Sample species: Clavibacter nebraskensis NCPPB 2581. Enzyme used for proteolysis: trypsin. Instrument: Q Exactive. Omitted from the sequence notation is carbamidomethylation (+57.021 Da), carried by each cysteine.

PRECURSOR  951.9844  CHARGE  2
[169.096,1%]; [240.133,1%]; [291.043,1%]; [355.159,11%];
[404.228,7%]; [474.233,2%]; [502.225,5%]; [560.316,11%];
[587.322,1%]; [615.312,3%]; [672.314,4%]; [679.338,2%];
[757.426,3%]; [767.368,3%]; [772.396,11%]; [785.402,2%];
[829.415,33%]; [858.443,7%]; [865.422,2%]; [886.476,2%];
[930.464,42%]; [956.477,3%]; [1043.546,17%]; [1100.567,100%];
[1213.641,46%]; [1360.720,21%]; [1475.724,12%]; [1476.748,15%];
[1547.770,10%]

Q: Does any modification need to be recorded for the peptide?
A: No reportable modification.

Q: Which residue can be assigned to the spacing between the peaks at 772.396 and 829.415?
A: The separation is 57.019, consistent with glycine (G) at residue mass 57.021.

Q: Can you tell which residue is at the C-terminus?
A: Lysine, symbol K.

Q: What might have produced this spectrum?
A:
1. STPAADFLGLTGPDGVWAK, probability 99%

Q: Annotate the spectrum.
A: y11 at 1100.567 | y12 at 1213.641 | y9 at 930.464 | y8 at 829.415 | y13 at 1360.720 | y10 at 1043.546 | y7 at 772.396 | y5 at 560.316 | internal PAAD at 355.159 | y3 at 404.228 | internal PAADF at 502.225 | internal PAADFL at 615.312 | internal PA at 169.096 | internal PAA at 240.133

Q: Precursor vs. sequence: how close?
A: Theoretical m/z 951.9834; mass error +1.0 ppm.

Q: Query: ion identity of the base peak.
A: Peak at m/z 1100.567, assigned y11: the last 11 residues (GLTGPDGVWAK), charge 1+.

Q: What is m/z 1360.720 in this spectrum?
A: Peak m/z 1360.720 -> y13: the last 13 residues (FLGLTGPDGVWAK), charge 1+.